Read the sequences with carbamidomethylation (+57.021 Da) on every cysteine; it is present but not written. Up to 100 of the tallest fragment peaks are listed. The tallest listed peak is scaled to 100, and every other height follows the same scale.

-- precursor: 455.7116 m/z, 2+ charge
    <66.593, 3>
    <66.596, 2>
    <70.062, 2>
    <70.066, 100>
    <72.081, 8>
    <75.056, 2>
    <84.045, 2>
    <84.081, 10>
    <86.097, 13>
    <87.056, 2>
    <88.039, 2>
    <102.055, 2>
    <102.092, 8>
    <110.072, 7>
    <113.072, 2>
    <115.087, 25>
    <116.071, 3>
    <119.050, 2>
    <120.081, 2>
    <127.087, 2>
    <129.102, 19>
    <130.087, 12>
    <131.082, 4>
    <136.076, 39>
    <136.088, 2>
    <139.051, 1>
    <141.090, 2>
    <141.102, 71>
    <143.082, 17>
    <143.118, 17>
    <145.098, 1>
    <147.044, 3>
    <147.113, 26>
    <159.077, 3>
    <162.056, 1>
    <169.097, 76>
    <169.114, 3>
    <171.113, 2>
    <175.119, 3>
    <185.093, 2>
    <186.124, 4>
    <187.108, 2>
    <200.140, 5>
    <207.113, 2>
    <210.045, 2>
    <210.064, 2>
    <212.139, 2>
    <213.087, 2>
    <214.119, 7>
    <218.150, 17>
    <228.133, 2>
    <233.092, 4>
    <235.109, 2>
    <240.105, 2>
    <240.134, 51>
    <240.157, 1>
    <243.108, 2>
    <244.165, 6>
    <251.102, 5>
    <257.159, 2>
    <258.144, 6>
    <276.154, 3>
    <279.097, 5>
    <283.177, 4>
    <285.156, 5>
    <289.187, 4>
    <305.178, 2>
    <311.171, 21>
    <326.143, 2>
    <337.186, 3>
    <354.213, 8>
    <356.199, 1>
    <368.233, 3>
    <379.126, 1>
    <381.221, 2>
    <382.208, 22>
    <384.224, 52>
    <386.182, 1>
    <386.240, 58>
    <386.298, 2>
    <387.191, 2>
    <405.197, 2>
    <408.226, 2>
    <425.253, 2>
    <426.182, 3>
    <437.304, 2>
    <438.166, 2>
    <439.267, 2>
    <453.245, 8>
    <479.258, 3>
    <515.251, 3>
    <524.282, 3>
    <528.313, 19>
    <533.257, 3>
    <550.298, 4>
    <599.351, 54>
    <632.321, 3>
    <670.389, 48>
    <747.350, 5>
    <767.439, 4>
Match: YDVQEEK
Assignment confidence: 90%
Close rivals: none in contention
Modified residues: none | Chemical formula: C39H59N9O16 | Monoisotopic mass: 909.4080 Da | Error: +0.7 ppm | Bond coverage: 6 of 6 | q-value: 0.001
What each peak is:
| m/z | ion |
|---|---|
| 136.076 | imm Y |
| 147.113 | y1 |
| 129.102 | y1-18 |
| 130.087 | y1-17 |
| 84.081 | imm K-17 |
| 72.081 | imm V |
| 258.144 | y2-18 |
| 747.350 | y6 |
| 279.097 | b2 |
| 251.102 | a2 |
| 515.251 | y4-18 |
| 632.321 | y5 |
| 276.154 | y2 |
| 533.257 | y4 |
| 102.055 | imm E |
| 405.197 | y3 |
| 387.191 | y3-18 |
| 88.039 | imm D |
| 84.045 | imm E-18 |

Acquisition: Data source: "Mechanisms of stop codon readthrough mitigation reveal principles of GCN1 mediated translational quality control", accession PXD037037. Species in the dataset: Caenorhabditis elegans and Homo sapiens. Proteolysis was carried out with trypsin. Fragmentation by HCD; spectra measured on Q Exactive HF.